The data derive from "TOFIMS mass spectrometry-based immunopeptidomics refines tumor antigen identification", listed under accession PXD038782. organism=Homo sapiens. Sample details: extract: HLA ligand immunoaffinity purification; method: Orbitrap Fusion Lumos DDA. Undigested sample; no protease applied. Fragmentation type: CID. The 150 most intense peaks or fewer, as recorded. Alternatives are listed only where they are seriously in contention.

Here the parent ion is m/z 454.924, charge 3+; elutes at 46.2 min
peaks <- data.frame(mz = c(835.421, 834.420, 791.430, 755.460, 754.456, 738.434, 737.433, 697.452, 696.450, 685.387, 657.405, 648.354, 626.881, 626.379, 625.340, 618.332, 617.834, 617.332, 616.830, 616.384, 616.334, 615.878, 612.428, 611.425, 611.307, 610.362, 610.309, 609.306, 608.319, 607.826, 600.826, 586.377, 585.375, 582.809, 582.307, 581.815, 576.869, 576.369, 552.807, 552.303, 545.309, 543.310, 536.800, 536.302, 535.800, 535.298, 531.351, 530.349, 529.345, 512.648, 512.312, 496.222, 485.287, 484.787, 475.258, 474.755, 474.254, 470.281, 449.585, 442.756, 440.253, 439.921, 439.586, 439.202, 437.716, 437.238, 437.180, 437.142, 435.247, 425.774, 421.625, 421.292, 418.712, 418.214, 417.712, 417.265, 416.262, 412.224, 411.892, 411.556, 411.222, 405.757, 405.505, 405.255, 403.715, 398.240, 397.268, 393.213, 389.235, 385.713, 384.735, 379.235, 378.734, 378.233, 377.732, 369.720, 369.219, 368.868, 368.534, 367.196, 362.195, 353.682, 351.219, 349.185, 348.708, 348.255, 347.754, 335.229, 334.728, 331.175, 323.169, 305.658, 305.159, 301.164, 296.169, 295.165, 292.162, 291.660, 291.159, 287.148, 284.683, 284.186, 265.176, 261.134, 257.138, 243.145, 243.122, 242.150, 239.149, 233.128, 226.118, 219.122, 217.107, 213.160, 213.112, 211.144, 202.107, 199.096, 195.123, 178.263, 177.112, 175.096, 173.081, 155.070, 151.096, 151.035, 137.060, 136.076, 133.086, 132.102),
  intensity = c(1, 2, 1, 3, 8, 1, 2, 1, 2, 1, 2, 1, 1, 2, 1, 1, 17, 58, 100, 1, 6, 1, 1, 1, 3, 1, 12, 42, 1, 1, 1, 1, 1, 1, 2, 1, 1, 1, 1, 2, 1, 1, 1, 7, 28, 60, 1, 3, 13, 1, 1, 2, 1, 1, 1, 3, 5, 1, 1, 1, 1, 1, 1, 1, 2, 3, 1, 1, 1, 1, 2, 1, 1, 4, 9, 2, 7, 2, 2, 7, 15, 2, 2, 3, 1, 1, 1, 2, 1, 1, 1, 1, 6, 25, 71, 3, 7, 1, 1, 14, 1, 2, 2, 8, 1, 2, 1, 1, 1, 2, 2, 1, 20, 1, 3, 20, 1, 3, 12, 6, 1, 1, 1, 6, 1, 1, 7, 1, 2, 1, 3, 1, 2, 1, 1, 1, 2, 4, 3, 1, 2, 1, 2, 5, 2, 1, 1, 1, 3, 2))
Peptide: KYM[Oxidation]GIPQIRQL
Reliability: 0.98
Alternatives: none in contention
PTMs: oxidation on M3; Bond coverage: 9 of 10; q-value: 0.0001; From protein: Vacuolar protein sorting-associated protein 53 homolog (VPS53, Q5VIR6); Species: Homo sapiens
What each peak is: 132.102 [y1] | 136.076 [imm Y] | 242.150 [y2-18] | 265.176 [y4^2] | 305.159 [b5^2] | 305.658 [b5^2 iso1] | 353.682 [b6^2] | 369.219 [y6-17^2] | 369.720 [y6-17^2 iso1] | 377.732 [y6^2] | 378.233 [y6^2 iso1] | 378.734 [y6^2 iso2] | 379.235 [y6^2 iso3] | 412.224 [y10^3] | 416.262 [y3] | 417.265 [y3 iso1] | 417.712 [b7^2] | 418.214 [b7^2 iso1] | 418.712 [b7^2 iso2] | 439.202 [b3] | 474.254 [b8^2] | 474.755 [b8^2 iso1] | 475.258 [b8^2 iso2] | 496.222 [b4] | 529.345 [y4] | 530.349 [y4 iso1] | 531.351 [y4 iso2] | 545.309 [b5-64] | 552.303 [b9^2] | 552.807 [b9^2 iso1] | 607.826 [b10-17^2] | 609.306 [b5] | 610.309 [b5 iso1] | 611.307 [b5 iso2] | 616.334 [b10^2] | 657.405 [y5] | 737.433 [y6-17] | 738.434 [y6-17 iso1] | 754.456 [y6] | 755.460 [y6 iso1] | 834.420 [b7] | 835.421 [b7 iso1]